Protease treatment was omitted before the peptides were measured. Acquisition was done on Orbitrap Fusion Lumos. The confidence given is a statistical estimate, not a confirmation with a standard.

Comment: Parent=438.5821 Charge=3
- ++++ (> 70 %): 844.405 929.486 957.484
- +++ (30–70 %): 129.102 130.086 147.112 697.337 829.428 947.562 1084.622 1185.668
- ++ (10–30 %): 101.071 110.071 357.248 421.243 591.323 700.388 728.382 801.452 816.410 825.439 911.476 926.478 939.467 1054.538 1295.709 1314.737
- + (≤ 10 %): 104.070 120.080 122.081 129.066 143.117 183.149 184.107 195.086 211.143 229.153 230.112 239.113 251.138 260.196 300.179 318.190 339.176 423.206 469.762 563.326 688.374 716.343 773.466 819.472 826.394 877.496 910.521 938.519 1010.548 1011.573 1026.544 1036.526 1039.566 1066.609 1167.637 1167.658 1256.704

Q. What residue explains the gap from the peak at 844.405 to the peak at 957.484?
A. Here the gap is 113.079, a match for leucine or isoleucine (L/I) with its residue mass of 113.084.

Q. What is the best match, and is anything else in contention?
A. GATHSSRFIPLK, probability 99%

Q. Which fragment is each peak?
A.
mz,ion
101.071,a2
110.071,immonium H
120.080,immonium F
129.066,b2
129.102,y1-H2O
130.086,y1-NH3
147.112,y1
183.149,int IP-CO
211.143,int IP
230.112,b3
239.113,int TH
260.196,y2
357.248,y3
697.337,b7
816.410,a8
826.394,b8-H2O
844.405,b8
929.486,a9
939.467,b9-H2O
947.562,y8
957.484,b9
1026.544,a10
1036.526,b10-H2O
1054.538,b10
1066.609,y9-H2O
1084.622,y9
1167.658,y10-H2O
1185.668,y10
1256.704,y11